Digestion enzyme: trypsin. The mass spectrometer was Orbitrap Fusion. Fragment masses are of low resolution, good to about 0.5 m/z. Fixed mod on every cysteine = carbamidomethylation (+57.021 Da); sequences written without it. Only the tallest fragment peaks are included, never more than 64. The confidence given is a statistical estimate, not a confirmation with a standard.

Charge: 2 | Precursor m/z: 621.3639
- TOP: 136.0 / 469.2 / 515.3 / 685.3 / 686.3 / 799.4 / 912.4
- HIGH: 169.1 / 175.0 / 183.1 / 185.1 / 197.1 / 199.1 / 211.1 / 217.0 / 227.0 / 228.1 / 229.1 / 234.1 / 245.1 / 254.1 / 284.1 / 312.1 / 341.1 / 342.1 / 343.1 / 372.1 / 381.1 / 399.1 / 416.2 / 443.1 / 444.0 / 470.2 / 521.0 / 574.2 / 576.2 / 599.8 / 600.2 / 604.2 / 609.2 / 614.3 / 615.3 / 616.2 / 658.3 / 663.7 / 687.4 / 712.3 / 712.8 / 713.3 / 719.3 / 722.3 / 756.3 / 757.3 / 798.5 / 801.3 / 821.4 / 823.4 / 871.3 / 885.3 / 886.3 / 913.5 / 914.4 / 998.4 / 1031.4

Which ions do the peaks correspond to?
175.0 y1 +R; 416.2 y4 +GLA; 515.3 y5 +V; 614.3 y6 +V; 685.3 y7 +A; 343.1 y7^2; 798.5 y8 +I; 912.4 y9 +N; 217.0 b2 +DT; 444.0 b4 +IN; 228.1 y2-H2O; 341.1 y3-H2O; 399.1 y4-NH3; 312.1 b3-H2O; 600.2 a6; 913.5 y9 13C

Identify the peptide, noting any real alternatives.
DTINIAVVGLAR
Confidence in the match: firm, 99%

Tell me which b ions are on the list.
b2 and b4.